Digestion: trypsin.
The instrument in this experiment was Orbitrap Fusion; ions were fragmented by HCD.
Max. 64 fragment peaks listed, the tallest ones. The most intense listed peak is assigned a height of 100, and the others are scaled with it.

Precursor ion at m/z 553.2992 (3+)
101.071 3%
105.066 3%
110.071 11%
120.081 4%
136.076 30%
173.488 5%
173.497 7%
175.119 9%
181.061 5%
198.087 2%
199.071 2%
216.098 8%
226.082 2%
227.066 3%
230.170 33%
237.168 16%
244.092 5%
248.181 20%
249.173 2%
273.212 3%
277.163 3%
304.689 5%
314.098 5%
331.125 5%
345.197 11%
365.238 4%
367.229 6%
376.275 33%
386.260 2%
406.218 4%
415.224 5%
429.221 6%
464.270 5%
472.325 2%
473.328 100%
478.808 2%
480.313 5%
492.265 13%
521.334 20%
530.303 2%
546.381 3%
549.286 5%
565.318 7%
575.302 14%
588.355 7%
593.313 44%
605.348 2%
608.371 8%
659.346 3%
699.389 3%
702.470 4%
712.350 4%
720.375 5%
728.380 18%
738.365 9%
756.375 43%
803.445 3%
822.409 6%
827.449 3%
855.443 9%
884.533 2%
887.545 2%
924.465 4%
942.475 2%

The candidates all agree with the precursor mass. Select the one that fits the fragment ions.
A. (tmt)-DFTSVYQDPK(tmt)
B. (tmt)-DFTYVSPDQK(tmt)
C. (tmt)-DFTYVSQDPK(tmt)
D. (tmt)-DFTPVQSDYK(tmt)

Candidate C, (tmt)-DFTYVSQDPK(tmt). A count of matched b and y ions gives 8 for A, 8 for B, 11 for C and 4 for D.

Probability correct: 99%
Fragment assignments: 473.328: y2+ | 593.313: b3+ | 756.375: b4+ | 376.275: y1+ | 230.170: tag ion | 136.076: immonium Y | 728.380: a4+ | 237.168: y2++ | 575.302: b3-H2O+ | 492.265: b2+ | 345.197: b1+ | 738.365: b4-H2O+ | 855.443: b5+ | 216.098: internal SQ | 565.318: a3+ | 588.355: y3+ | 331.125: internal SQD | 464.270: a2+ | 244.092: internal QD | 120.081: immonium F | 924.465: b6-H2O+ | 101.071: immonium Q | 827.449: a5+ | 803.445: y5+ | 699.389: y4-NH3+ | 198.087: internal SQ-H2O | 942.475: b6+
Likely interfering peptide: (tmt)-HLQIIYEINQR (3+, m/z 552.65): 175.119: y1+ | 480.313: b2+ | 530.303: y4+ | 608.371: b3+ | 659.346: y5+ | 822.409: y6+